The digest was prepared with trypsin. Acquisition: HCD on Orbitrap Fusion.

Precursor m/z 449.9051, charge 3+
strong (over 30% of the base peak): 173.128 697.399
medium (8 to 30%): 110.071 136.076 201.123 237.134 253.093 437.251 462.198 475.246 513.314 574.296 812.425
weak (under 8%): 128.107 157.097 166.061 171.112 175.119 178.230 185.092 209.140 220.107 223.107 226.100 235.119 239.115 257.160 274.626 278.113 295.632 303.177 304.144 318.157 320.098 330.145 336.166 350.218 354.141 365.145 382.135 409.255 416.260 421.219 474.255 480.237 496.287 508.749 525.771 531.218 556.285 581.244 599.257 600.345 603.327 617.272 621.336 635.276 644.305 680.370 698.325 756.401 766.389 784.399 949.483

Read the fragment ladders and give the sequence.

The precursor's neutral mass is 1346.693 Da, given m/z 449.9051 and charge 3+.

y-ion series, C-terminus onward, starting at 19.018 (water plus a proton):
y1 175.119: +156.101 = R
y2 303.177: +128.058 = Q
y3 416.260: +113.083 = L/I
y4 513.314: +97.054 = P
y5 600.345: +87.031 = S
y6 697.399: +97.054 = P
y7 812.425: +115.026 = D
y8 949.483: +137.058 = H
MH+ - last y ion: 398.22 = residues left unassigned

That gives <gap 398.22>HDPSPLQR; these steps do not settle the rest. Mass does not tell L from I, so L stands for either.

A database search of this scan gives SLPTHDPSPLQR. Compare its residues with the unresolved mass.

The gap of 398.22 is SLPT, calculated 398.217.
Total: 1346.694 Da calculated, 1346.693 Da from the precursor.

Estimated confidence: firm
Peak labels: 175.119: y1+, 303.177: y2+, 416.260: y3+, 513.314: y4+, 257.160: y4++, 600.345: y5+, 697.399: y6+, 812.425: y7+, 949.483: y8+, 475.246: y8++, 525.771: y9++, 574.296: y10++, 201.123: b2+, 496.287: y4-NH3+, 680.370: y6-NH3+, 173.128: a2+, 157.097: int. PS-CO, 185.092: int. PS, 239.115: int. TH, 253.093: int. HD, 318.157: int. PTH-H2O, 336.166: int. PTH, 354.141: int. THD, 635.276: int. PTHDPS, 110.071: immonium H